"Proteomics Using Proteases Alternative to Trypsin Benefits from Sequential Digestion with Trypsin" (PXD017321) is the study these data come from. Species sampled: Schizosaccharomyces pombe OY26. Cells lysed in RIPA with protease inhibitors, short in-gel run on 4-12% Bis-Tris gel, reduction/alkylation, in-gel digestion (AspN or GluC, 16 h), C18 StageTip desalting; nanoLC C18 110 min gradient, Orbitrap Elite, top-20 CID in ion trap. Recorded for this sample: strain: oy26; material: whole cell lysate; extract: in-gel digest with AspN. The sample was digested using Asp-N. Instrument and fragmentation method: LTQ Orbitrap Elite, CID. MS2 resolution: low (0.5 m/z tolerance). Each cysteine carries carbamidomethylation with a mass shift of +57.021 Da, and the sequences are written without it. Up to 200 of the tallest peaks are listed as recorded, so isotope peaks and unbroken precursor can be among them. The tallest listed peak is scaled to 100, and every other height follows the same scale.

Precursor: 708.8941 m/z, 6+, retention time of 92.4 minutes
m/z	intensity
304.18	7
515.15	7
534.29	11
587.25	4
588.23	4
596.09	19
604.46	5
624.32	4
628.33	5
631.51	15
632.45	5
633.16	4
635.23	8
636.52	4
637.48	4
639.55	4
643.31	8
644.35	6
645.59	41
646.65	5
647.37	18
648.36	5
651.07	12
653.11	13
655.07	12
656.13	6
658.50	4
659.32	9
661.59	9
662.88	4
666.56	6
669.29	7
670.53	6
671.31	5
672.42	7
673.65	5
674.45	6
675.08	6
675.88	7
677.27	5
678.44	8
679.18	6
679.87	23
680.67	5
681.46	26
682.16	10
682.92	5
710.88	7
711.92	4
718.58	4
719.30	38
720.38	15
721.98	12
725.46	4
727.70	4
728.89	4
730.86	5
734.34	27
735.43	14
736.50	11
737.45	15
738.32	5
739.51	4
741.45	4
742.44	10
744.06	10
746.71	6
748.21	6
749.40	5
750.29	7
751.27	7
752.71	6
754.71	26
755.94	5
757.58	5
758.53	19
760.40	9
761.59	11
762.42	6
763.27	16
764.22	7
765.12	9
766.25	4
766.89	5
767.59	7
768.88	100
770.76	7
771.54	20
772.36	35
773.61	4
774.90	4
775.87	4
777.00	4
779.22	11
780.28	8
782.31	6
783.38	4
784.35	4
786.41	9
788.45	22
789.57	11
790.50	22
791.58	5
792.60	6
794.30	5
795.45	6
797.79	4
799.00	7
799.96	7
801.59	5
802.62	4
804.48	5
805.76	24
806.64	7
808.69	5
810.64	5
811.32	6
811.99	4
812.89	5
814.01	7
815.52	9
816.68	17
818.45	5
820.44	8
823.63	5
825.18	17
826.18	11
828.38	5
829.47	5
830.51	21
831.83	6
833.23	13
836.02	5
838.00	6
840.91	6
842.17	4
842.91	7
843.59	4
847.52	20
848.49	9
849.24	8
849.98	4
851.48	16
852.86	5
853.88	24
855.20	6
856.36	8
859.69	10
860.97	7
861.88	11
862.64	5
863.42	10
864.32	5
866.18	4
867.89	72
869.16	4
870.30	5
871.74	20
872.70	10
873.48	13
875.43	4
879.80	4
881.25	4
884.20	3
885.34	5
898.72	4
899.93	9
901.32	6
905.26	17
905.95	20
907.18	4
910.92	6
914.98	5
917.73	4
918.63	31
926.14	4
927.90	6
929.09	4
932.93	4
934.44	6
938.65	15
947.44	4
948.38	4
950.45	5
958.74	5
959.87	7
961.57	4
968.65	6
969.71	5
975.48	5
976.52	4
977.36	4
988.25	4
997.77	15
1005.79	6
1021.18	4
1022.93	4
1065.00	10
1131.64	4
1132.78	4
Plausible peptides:
#1 DREFATRLSNVFVIGETGKSWISLPKGKGVKLSITEER: 0.99
Monoisotopic mass: 4247.3066 Da
Precursor error: +3.4 ppm
Bond coverage: 13 of 37
Peak labels: 304.18 (y2), 534.29 (y4), 596.09 (b10++), 645.59 (b11++), 647.37 (y5), 648.36 (y5 isotope), 719.30 (b12++), 734.34 (y6), 735.43 (y6 isotope), 768.88 (b13++), 825.18 (b14++), 847.52 (y7), 848.49 (y7 isotope), 867.89 (y24+++), 871.74 (y16++), 1065.00 (y19++), 1131.64 (y10)